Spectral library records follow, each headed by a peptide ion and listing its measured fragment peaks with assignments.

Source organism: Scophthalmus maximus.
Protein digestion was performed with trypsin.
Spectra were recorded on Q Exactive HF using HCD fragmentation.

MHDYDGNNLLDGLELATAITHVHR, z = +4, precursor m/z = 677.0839
110.071 5 Imm-H
120.081 40
129.102 6
130.065 9
136.076 15 Imm-Y
143.118 14
147.113 11
158.092 6 y1-NH3
159.092 23
171.077 5
171.114 9
175.119 18 y1
185.165 6
189.087 31
199.181 11
200.140 5
201.124 11
215.140 6
217.082 39
225.970 8
228.135 6
233.166 11
240.135 5
261.160 6
269.163 5
274.103 60 b4++
286.140 8 internal LDG
288.203 29
298.193 6
312.179 8 y2
323.682 9
359.194 21
387.192 8
403.231 13
411.248 6 y3
441.210 7
465.655 8 b8-NH3++
467.764 6 y8++
474.171 11 b8++
503.277 7 y9++
516.313 8
530.710 7 b9++
537.314 12
548.300 8 y4
549.305 8 y15+++
559.825 14 y10++
624.345 11 y11++
629.400 10
630.403 13
646.356 27
649.354 18 y5
667.865 17
668.351 8
680.889 7 y12++
702.261 10
709.402 21 y13++
709.891 15
717.393 21
730.448 16
731.453 29
757.904 6 y14-H2O++
762.434 13 y6
766.912 43 y14++
775.896 9
776.386 7
776.900 13
799.400 6
814.950 6 y15-NH3++
823.457 39 y15++
831.414 5
833.287 11 b7
833.475 13 y7
835.453 7
836.433 5
842.944 5
843.454 7
846.432 8
867.394 5
875.539 23
877.522 12
878.519 34
879.523 34
880.513 10
934.520 27 y8
947.326 39 b8
964.550 22
965.550 70
966.552 100
974.604 19
1005.564 21 y9
1007.523 6
1008.489 6
1027.510 9
1060.402 16 b9
1061.422 10
1078.599 8
1079.614 10
1118.641 12 y10
1135.649 19
1136.662 49
Probability: 99%